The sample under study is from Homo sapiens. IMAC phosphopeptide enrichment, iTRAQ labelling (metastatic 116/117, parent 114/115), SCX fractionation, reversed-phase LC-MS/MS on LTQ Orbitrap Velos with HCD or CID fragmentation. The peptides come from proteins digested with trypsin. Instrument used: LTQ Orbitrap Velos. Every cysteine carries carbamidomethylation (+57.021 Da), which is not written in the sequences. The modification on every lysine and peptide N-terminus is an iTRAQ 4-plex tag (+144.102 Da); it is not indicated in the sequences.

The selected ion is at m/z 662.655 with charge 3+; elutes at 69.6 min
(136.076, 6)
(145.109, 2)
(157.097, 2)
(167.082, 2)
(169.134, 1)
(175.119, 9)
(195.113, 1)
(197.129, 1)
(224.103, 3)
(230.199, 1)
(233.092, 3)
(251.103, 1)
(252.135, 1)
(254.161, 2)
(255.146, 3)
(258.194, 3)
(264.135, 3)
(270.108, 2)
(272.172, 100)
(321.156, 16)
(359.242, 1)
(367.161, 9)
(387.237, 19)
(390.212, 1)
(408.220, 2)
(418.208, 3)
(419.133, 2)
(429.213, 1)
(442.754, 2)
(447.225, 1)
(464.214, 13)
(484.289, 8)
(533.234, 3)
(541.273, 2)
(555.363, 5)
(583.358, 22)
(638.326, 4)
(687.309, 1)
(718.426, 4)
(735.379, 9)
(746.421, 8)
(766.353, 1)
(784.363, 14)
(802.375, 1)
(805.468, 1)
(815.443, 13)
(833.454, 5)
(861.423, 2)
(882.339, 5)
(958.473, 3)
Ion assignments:
175.119  y1
272.172  y2
541.273  y5
638.326  y6
735.379  y7
258.194  b1
387.237  b2
484.289  b3
583.358  b4
746.421  b5
833.454  b6
254.161  y2-H2O
255.146  y2-NH3
861.423  y9-H3PO4
958.473  y10-H3PO4
815.443  b6-H2O
230.199  a1
359.242  a2
555.363  a4
718.426  a5
805.468  a6
169.134  internal-PV-CO
195.113  internal-PP
197.129  internal-PV
233.092  internal-YS-H2O
251.103  internal-YS
252.135  internal-PPG
270.108  internal-PGD
367.161  internal-PPGD
419.133  internal-PPGS(ph)
447.225  internal-PVYS
464.214  internal-PPPGD
136.076  immonium Y
145.109  cleaved tag
Putative peptide: LEPVYSPPGS(ph)PPPGDPR
Posterior probability: 0.95
Chemical formula: C84[13C]3H133N21[15N]O29P
Share of listed intensity explained: 82%
Cleavages seen: 11 of 16
Source protein: Ribosomal protein S6 kinase alpha-4 (RPS6KA4, O75676)
Neutral mass: 1984.943 Da
Residues whose order the peaks leave open: P7-S10, P13-D15